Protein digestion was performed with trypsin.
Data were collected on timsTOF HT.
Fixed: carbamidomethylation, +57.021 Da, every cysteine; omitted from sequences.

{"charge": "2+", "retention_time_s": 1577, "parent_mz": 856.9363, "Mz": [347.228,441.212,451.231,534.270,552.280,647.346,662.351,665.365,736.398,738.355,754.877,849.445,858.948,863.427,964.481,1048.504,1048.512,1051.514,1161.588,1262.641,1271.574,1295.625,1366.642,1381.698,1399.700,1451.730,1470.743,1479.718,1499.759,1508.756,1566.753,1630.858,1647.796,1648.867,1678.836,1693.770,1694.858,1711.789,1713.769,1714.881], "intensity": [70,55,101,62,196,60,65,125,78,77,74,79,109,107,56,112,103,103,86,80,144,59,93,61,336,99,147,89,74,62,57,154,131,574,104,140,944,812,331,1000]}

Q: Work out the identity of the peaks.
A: 347.228 -> y3, 451.231 -> b4, 534.270 -> b5-H2O, 552.280 -> b5, 647.346 -> b6-H2O, 662.351 -> y6, 665.365 -> b6, 736.398 -> b7, 863.427 -> y8, 964.481 -> b9, 1048.512 -> y10, 1051.514 -> b10, 1161.588 -> y11, 1262.641 -> y12, 1295.625 -> b12, 1366.642 -> b13, 1381.698 -> y13-H2O, 1399.700 -> y13, 1451.730 -> a14, 1470.743 -> y14, 1479.718 -> b14, 1566.753 -> b15

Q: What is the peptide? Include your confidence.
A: ELAHTIANNSPM[+15.9949]AISK
Chance of being right: 99%

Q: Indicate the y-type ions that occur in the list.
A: y3, y6, y8, y10, y11, y12, y13 and y14.